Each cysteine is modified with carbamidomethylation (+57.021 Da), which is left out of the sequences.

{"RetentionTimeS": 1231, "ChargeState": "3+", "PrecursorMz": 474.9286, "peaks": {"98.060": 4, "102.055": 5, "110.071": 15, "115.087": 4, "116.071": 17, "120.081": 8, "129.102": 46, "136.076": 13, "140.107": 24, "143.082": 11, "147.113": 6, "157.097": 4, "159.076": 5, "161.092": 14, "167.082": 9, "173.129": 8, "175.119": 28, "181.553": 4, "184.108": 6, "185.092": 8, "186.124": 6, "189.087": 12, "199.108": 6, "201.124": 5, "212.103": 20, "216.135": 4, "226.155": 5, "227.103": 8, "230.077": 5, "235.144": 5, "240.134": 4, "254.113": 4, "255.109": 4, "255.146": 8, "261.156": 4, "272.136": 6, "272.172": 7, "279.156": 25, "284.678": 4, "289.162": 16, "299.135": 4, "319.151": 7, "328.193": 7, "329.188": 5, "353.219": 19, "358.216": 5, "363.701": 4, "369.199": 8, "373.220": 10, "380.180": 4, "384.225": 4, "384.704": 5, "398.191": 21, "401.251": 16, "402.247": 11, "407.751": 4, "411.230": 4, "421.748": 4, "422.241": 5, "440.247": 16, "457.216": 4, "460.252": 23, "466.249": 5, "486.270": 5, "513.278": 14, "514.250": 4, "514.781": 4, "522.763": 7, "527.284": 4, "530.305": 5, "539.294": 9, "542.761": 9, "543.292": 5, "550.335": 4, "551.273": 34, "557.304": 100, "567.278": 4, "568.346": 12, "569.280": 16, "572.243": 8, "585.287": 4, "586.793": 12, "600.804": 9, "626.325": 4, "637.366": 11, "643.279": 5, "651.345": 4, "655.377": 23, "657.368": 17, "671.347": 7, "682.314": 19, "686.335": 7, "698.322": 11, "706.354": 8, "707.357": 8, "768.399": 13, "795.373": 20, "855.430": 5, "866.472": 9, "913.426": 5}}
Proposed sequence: KSPAK[+56.0262]SPNPSTPR (prob. 90%)
Molecular formula: C61H103N19O20; Precursor error: +0.9 ppm; Matched intensity: 34%; Bond coverage: 11 of 12; Protein's organism: Homo sapiens; Precursor neutral mass: 1421.764 Da
Assignments:
* 157.097 = b3^2
* 175.119 = y1
* 199.108 = b2-NH3
* 216.135 = b2
* 255.146 = y2-NH3
* 272.172 = y2
* 279.156 = y5^2
* 284.678 = b5^2
* 299.135 = int. SPN
* 328.193 = b6^2
* 353.219 = int. PAK[+56.0262]
* 373.220 = y3
* 384.225 = b4
* 384.704 = y7^2
* 460.252 = y4
* 539.294 = y5-H2O
* 550.335 = b5-H2O
* 557.304 = y5
* 568.346 = b5
* 637.366 = b6-H2O
* 651.345 = int. PAK[+56.0262]SPN
* 655.377 = b6
* 671.347 = y6
* 768.399 = y7
* 855.430 = y8
* 866.472 = b8

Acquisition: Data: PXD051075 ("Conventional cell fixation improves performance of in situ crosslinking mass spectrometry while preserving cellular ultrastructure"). The study's record names Escherichia coli and Homo sapiens. Sample details: strain: A549; material: cells; treatment: no fixation; dose: 1 mM labeling reagent; time: 30 min labeling; medium: Ham's F-12K with 10% FBS. Protein cleavage by trypsin. Spectra from Orbitrap Eclipse, fragmentation method HCD.